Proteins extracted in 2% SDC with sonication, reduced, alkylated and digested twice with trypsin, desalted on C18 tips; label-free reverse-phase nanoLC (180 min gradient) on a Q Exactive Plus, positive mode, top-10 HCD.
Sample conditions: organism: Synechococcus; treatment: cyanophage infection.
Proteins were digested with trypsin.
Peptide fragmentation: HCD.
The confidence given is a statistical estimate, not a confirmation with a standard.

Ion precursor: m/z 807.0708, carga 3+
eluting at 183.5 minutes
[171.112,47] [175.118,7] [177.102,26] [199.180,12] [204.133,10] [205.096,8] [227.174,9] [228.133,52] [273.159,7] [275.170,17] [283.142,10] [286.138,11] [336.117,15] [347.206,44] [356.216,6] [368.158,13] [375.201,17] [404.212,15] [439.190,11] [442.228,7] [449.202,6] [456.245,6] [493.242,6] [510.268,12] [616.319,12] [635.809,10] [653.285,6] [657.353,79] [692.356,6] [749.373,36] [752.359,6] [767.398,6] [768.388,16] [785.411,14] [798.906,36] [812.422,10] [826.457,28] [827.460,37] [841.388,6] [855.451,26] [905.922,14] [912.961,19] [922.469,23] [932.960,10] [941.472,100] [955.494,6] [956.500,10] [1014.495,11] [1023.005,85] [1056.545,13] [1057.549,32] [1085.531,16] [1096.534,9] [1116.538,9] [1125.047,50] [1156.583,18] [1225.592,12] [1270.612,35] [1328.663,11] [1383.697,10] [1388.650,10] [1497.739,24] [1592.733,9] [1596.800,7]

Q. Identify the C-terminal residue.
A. K (lysine).

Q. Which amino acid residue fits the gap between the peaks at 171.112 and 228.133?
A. A gap of 57.021 fits glycine (G), residue mass 57.021.

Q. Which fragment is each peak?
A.
* 204.133 = y2
* 275.170 = y3
* 404.212 = y4
* 657.353 = y7
* 785.411 = y8
* 1085.531 = y10
* 1270.612 = y12
* 635.809 = y12(2+)
* 1383.697 = y13
* 692.356 = y13(2+)
* 749.373 = y14(2+)
* 1596.800 = y15
* 798.906 = y15(2+)
* 855.451 = y16(2+)
* 912.961 = y17(2+)
* 941.472 = y18(2+)
* 1023.005 = y19(2+)
* 1096.534 = y20(2+)
* 1125.047 = y21(2+)
* 171.112 = b2
* 228.133 = b3
* 375.201 = b4
* 922.469 = b9
* 1497.739 = b14
* 767.398 = y8-H2O
* 768.388 = y8-NH3
* 932.960 = y18-NH3(2+)
* 1014.495 = y19-NH3(2+)
* 1116.538 = y21-NH3(2+)
* 347.206 = a4
* 177.102 = internal-GF-CO
* 205.096 = internal-GF
* 286.138 = internal-GDL
* 336.117 = internal-YGD
* 368.158 = internal-GFY
* 442.228 = internal-DLVN
* 449.202 = internal-YGDL

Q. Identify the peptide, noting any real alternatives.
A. AVGFYGDLVNINAYHQPGVEAGK - confident
Looks chimeric with: LGIGDVTEPLPLAC(cam)R (2+, m/z 805.93): y1 175.118, b5 456.245, y5 616.319, y7 826.457, y8 955.494, y9 1056.545